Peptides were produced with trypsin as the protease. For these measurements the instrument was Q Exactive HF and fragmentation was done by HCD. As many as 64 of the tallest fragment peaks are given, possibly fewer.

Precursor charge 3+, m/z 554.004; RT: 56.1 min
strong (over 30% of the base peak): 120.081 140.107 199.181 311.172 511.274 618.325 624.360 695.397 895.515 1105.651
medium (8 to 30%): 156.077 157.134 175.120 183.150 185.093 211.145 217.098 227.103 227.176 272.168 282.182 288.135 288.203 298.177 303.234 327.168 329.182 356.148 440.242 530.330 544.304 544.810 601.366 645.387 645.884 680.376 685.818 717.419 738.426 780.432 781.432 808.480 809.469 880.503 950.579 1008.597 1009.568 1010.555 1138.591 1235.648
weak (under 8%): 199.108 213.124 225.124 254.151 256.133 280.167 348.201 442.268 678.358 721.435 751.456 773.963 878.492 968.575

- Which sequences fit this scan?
  ILGSK(prop)PLSIALAQRH [fairly confident, 90%]

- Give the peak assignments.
    156.077 y1+
  440.242 y3+
  511.274 y4+
  624.360 y5+
  695.397 y6+
  348.201 y6++
  808.480 y7+
  895.515 y8+
  1008.597 y9+
  1105.651 y10+
  645.387 y11++
  717.419 y13++
  773.963 y14++
  227.176 b2+
  878.492 y8-NH3+
  544.810 y10-NH3++
  199.181 a2+
  280.167 int(PLS-H2O)
  298.177 int(PLS)
  311.172 int(GSK(prop)-H2O)
  329.182 int(GSK(prop))
  442.268 int(LGSK(prop))
  645.884 y11++ isotope

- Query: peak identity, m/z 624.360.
  m/z 624.360 is due to y5+, that is, the last 5 residues (LAQRH), charge 1+.